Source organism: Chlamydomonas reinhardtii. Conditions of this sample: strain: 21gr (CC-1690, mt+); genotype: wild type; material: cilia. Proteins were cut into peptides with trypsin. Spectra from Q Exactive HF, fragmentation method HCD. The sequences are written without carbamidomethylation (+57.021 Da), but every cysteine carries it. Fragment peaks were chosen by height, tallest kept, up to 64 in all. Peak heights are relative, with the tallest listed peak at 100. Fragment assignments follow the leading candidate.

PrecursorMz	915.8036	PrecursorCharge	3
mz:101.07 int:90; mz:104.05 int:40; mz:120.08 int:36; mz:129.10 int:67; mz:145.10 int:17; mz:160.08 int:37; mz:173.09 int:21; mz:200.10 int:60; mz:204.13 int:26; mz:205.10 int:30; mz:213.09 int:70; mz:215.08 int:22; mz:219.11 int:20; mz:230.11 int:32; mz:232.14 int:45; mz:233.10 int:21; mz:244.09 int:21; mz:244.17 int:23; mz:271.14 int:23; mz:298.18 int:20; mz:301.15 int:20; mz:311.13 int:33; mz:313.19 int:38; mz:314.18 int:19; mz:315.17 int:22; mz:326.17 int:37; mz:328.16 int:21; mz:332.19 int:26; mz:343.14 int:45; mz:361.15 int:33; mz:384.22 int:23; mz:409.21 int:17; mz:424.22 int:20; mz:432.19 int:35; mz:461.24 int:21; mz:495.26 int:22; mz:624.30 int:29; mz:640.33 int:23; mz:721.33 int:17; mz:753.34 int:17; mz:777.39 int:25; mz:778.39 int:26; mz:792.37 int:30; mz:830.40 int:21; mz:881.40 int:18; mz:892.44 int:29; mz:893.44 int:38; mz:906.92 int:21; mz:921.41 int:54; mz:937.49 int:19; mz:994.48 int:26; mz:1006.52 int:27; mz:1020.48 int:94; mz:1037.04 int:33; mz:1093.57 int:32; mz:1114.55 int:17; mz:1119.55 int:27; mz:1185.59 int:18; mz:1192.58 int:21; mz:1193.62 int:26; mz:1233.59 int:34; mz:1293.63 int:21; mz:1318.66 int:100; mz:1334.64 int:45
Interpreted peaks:
  204.13 y2
  332.19 y3
  461.24 y4
  624.30 y5
  753.34 y6
  881.40 y7
  994.48 y8
  1318.66 y11
  937.49 y16(2+)
  1037.04 y18(2+)
  233.10 b2
  361.15 b3
  432.19 b4
  129.10 y1-18
  314.18 y3-18
  315.17 y3-17
  215.08 b2-18
  343.14 b3-18
  205.10 a2
  271.14 int. AQA
  301.15 int. TQA
  313.19 int. AQL
  328.16 int. QAQ
  384.22 int. AQLA
  101.07 imm(Q)
  104.05 imm(M)
Putative peptide: MTQAQLAQAINEKPQVIQEYEQGK
Confidence in the match: very strong, 99%
Other candidates: nothing close
Modified residues: none; Chemical formula: C118H193N33O40S; Monoisotopic mass: 2744.3803 Da; Mass error: +3.1 ppm; Source protein: Uncharacterized protein (CHLRE_02g108450v5, A8I3Q0); Protein positions: 95-118; Taxon: Chlamydomonas reinhardtii; Neutral mass: 2744.389 Da; Order not fixed by the main ion series: M1-T2, Q5-L6, A7-Q8, A9-K13, P14-V16, G23-K24
Another precursor seems to contribute: TAPDITNVVEACTLDGR, charge 2, m/z 916.45; its peaks: b2 173.09, y2 232.14, y6 721.33, y7 792.37, y8 921.41, y9 1020.48, y10 1119.55, y11 1233.59, y12 1334.64